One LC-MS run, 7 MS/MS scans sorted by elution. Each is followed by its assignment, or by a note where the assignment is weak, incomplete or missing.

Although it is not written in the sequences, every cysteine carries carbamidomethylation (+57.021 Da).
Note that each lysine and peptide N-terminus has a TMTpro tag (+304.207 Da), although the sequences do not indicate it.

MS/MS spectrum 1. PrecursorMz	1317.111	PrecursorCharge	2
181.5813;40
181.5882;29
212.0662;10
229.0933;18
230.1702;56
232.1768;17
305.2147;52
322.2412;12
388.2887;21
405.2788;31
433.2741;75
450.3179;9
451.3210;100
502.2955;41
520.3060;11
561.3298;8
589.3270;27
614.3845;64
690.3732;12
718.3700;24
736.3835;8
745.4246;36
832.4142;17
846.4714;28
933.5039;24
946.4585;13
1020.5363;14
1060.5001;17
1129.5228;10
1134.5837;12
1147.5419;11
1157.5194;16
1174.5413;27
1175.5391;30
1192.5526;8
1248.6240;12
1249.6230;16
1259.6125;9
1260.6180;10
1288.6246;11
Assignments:
y1	451.3210
b1	433.2741
y2	614.3845
whole tag	305.2147
b2-H2O	502.2955
y3	745.4246
a1	405.2788
b8-H3PO4 M+1	1175.5391
y4	846.4714
b3-H3PO4	589.3270
b8-H3PO4	1174.5413
y5	933.5039
b4-H3PO4	718.3700
internal-NN	229.0933
b7-H3PO4	1060.5001
b5-H3PO4	832.4142
y8 M+1	1249.6230
y6	1020.5363
b6-H3PO4	946.4585
y8	1248.6240
y7	1134.5837
b2	520.3060
Ranked matches: {"QSS[Phospho]ENNNNINNSSTMYK": 0.85, "QS[Phospho]SENNNNINNSSTMYK": 0.10}
The peaks do not settle the modification site.
Calculated monoisotopic mass: 2632.2086 Da | Observed mass: 2632.207 Da | Residues the ladder does not order: S3-I9

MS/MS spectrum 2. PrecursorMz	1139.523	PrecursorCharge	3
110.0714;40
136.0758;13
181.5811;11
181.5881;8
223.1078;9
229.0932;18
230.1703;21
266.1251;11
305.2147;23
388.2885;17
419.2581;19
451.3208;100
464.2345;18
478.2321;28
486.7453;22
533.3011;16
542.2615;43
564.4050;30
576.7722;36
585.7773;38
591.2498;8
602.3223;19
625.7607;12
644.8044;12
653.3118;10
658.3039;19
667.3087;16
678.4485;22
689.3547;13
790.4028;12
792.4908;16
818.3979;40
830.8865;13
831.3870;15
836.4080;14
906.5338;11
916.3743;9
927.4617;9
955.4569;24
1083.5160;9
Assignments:
y1	451.3208
b7-H3PO4++	542.2615
b5-H3PO4	818.3979
imm. H	110.0714
b8-H3PO4++	585.7773
y2	564.4050
b6-H3PO4++	478.2321
b6-H3PO4	955.4569
whole tag	305.2147
y3	678.4485
b3-H3PO4	602.3223
b1	419.2581
internal-NN	229.0932
b9-H3PO4++	667.3087
b2	533.3011
y4	792.4908
b12-H3PO4++ M+1	831.3870
imm. Y	136.0758
b4-H3PO4	689.3547
b12-H3PO4++	830.8865
b8-H2O++	625.7607
internal-HQ	266.1251
y5	906.5338
b5	916.3743
b7-H3PO4	1083.5160
b7++	591.2498
Ranked matches: {"NNS[Phospho]SEHQSYVNNISYDNCNNNIK": 0.70, "NNSS[Phospho]EHQSYVNNISYDNCNNNIK": 0.25}
The peaks do not settle the modification site.
Observed mass: 3415.547 Da

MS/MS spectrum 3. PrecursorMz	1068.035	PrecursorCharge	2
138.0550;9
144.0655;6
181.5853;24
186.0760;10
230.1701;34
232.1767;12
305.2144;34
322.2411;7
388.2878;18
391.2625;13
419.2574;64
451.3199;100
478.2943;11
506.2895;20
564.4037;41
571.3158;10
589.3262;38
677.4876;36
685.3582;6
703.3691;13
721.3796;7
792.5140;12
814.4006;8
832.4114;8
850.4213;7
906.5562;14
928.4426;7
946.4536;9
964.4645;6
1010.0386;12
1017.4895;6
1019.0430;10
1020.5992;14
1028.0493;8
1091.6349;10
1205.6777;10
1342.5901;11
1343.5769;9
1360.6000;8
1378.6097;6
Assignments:
y1	451.3199
b1	419.2574
y2	564.4037
b3-H3PO4	589.3262
y3	677.4876
whole tag	305.2144
b2	506.2895
y5	906.5562
y6	1020.5992
b4-H3PO4	703.3691
a1	391.2625
y4	792.5140
a2	478.2943
y8	1205.6777
y7	1091.6349
parent-H3PO4++	1019.0430
b6-H3PO4	946.4536
b5-H3PO4	832.4114
b10-H3PO4	1360.6000
b7-H3PO4	1017.4895
Ranked matches: {"NST[Phospho]NENANNDLLK": 0.98}
Calculated monoisotopic mass: 2134.0553 Da | Observed mass: 2134.055 Da | Residues the ladder does not order: T3-E5

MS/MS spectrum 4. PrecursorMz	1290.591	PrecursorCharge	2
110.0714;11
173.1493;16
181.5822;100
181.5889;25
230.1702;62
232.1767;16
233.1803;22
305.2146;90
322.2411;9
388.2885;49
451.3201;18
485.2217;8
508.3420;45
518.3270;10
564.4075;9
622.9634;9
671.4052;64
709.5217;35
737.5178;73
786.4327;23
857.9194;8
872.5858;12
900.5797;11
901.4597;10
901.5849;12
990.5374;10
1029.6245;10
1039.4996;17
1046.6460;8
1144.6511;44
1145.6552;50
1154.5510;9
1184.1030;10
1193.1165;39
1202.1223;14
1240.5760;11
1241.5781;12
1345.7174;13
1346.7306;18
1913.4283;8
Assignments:
whole tag	305.2146
b1	737.5178
y3	671.4052
b4 M+1	1145.6552
y2	508.3420
b4	1144.6511
a1	709.5217
y4	786.4327
b6 M+1	1346.7306
b6	1345.7174
b2 M+1	901.5849
a2	872.5858
b2	900.5797
b3	1029.6245
y5	901.4597
Ranked matches: {"KYEDSNS[Phospho]S[Phospho]DDYKG": 0.80, "KYEDS[Phospho]NSS[Phospho]DDYKG": 0.10, "KYEDS[Phospho]NS[Phospho]SDDYKG": 0.05}
The peaks do not settle the modification site.
Observed mass: 2579.167 Da

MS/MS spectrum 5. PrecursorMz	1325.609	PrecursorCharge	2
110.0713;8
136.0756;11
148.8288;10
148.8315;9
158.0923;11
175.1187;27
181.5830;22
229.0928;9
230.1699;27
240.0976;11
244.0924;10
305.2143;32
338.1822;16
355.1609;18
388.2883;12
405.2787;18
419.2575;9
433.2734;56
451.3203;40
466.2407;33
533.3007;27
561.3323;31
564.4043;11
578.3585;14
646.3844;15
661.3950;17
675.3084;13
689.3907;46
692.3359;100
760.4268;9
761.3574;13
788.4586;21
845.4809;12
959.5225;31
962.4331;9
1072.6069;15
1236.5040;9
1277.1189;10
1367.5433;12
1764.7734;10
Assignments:
y5	692.3359
b1	433.2734
b3	689.3907
y3	466.2407
whole tag	305.2143
b6	959.5225
b2	561.3323
y1	175.1187
b4	788.4586
internal-PEQ	355.1609
a1	405.2787
a3	661.3950
y2	338.1822
b7	1072.6069
y6-H3PO4	761.3574
y5-NH3	675.3084
y11-H3PO4	1367.5433
b5	845.4809
imm. Y	136.0756
y1-NH3	158.0923
y15-H3PO4	1764.7734
y10-H3PO4	1236.5040
y8-H3PO4	962.4331
Ranked matches: {"QQQVGNIIMCNSNS[Phospho]PEQYR": 0.95}
Calculated monoisotopic mass: 2649.2001 Da | Observed mass: 2649.203 Da | Residues the ladder does not order: I8-S14, P15-E16

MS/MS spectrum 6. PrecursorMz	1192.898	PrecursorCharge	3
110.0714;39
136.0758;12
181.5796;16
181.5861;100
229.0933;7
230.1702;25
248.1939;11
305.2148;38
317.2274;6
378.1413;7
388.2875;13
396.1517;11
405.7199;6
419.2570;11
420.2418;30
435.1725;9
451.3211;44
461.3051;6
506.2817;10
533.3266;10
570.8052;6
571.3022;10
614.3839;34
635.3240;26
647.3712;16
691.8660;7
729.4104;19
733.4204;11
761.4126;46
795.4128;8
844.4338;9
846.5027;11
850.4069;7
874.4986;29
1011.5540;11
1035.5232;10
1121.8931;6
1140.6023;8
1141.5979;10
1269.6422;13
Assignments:
b4	761.4126
y1	451.3211
imm. H	110.0714
whole tag	305.2148
y2	614.3839
b1	420.2418
b5	874.4986
b8++	635.3240
y3	729.4104
b3	647.3712
b8	1269.6422
imm. Y	136.0758
a4	733.4204
a5	846.5027
b6	1011.5540
internal-HEE	396.1517
b2	533.3266
b7 M+1	1141.5979
b6++	506.2817
y4	844.4338
b7	1140.6023
internal-HEE-H2O	378.1413
internal-NN	229.0933
b9++	691.8660
b7++	570.8052
Ranked matches: {"DINNIHEEIHS[Phospho]NNVESFENLDDYK": 0.55, "DINNIHEEIHSNNVES[Phospho]FENLDDYK": 0.40}
The peaks do not settle the modification site.
Observed mass: 3575.672 Da

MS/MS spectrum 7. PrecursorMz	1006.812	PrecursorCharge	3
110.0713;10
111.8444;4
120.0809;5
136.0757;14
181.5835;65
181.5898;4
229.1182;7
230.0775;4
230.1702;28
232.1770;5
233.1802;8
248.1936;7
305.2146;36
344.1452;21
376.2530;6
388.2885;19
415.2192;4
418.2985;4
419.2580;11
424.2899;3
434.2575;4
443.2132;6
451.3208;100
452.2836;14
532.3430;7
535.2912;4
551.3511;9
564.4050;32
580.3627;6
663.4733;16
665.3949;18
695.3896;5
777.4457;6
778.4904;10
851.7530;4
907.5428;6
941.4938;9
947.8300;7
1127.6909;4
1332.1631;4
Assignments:
y1	451.3208
whole tag	305.2146
b3	665.3949
b1	452.2836
imm. Y	136.0757
b2	551.3511
y2	580.3627
imm. F	120.0809
y3	695.3896
y4	1127.6909
a1	424.2899
Ranked matches: {"FVNIYS[Phospho]S[Phospho]NEEDEKDEK": 0.45, "FVNIY[Phospho]S[Phospho]SNEEDEKDEK": 0.30, "FVNIY[Phospho]SS[Phospho]NEEDEKDEK": 0.25}
The peaks do not settle the modification site.
Observed mass: 3017.414 Da

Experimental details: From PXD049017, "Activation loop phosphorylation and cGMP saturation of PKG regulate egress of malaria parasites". Origin (species): Plasmodium falciparum 3D7. Experimental condition: strain: 3D7; material: schizonts; treatment: compound 2 for 2 h then washout for 15 min; extract: phosphopeptides (SMOAC TiO2 and Fe-NTA), high pH reversed-phase fraction; tmt mix: PKG-GFP control, pkg T695A and pkg T695E lines (rapamycin treated), 3 biological x 2 technical replicates; fraction: 4. Digested with trypsin. The fragmentation method was HCD, and the measurements were made on Orbitrap Eclipse.